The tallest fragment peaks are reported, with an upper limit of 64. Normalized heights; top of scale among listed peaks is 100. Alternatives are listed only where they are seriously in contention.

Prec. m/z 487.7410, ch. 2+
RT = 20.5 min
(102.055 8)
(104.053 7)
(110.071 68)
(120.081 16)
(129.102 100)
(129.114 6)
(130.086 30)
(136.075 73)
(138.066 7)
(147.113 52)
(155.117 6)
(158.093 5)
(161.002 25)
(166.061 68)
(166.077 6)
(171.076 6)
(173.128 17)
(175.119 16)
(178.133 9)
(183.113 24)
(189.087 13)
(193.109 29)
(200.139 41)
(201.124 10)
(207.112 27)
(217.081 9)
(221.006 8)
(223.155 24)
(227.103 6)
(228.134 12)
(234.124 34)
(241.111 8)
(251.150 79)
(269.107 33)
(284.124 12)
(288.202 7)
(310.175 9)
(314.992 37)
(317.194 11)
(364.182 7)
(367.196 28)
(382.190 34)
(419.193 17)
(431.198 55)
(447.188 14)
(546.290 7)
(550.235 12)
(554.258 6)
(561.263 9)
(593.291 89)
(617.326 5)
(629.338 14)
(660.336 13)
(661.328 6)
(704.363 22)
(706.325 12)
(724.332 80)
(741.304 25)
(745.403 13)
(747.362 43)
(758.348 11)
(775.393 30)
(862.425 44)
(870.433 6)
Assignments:
* 102.06 = imm. E
* 104.05 = imm. M
* 110.07 = imm. H
* 129.10 = y1-H2O
* 130.09 = y1-NH3
* 136.08 = imm. Y
* 147.11 = y1
* 223.16 = a2
* 227.10 = internal PE
* 241.11 = internal HM-CO
* 251.15 = b2
* 269.11 = internal HM
* 284.12 = internal PEG
* 310.18 = y2
* 364.18 = b3-H2O
* 367.20 = y3
* 382.19 = b3
* 431.20 = y7++
* 447.19 = internal PEGY
* 593.29 = y5
* 706.33 = y6-H2O
* 724.33 = y6
Proposed peptide: IHMPEGYK (0.99)
Precursor error: -1.7 ppm
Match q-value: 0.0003
Measured neutral mass: 973.467 Da
Residues whose order the peaks leave open: P4-E5

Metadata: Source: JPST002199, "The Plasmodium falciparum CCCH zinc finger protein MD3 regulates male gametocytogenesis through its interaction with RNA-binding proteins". Proteins were subjected to digestion with trypsin. Ion dissociation was performed by HCD.